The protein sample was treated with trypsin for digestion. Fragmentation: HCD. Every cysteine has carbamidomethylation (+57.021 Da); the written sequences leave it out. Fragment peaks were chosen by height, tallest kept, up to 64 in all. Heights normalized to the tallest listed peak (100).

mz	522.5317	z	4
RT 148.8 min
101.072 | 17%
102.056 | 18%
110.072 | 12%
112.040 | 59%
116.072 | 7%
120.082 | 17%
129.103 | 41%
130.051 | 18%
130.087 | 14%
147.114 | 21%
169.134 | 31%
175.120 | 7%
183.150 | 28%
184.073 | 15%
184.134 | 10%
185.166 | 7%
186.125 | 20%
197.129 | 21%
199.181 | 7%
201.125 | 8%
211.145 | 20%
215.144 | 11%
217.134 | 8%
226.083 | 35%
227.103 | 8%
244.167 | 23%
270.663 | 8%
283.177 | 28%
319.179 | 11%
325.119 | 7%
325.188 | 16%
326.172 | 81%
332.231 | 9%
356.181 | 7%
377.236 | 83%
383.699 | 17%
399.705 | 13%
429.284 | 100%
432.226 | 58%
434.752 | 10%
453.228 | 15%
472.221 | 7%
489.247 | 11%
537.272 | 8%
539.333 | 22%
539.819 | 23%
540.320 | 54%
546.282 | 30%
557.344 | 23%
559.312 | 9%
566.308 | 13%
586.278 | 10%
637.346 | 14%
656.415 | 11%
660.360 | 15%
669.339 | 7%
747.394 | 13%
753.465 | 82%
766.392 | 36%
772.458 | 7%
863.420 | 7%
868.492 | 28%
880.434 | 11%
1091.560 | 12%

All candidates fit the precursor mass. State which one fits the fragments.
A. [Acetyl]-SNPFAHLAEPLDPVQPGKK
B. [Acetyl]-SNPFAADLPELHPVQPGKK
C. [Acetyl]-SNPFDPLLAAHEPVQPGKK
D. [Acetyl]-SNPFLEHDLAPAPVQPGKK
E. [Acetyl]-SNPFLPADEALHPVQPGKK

[Acetyl]-SNPFAHLAEPLDPVQPGKK (A).

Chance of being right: 99%
Identified fragments: y1 +K 147.114 | y3 +GK 332.231 | y4 +P 429.284 | y4^2 215.144 | y5 +Q 557.344 | y6 +V 656.415 | y7 +P 753.465 | y7^2 377.236 | y8 +D 868.492 | y8^2 434.752 | y10^2 +PL 539.819 | b1 +[Acetyl]-S 130.051 | b8 880.434 | y1-H2O 129.103 | y1-NH3 130.087 | y5-NH3 540.320 | y5-NH3^2 270.663 | b2-H2O 226.083 | a1 102.056 | int PV-CO 169.134 | int PL-CO 183.150 | int GK 186.125 | int PV 197.129 | int PL 211.145 | int EP 227.103 | int PGK 283.177 | int PVQ 325.188 | int PLD 326.172 | int PFAH 453.228 | int PFAHL 566.308 | int PFAHLA 637.346 | immonium Q 101.072 | immonium H 110.072 | immonium F 120.082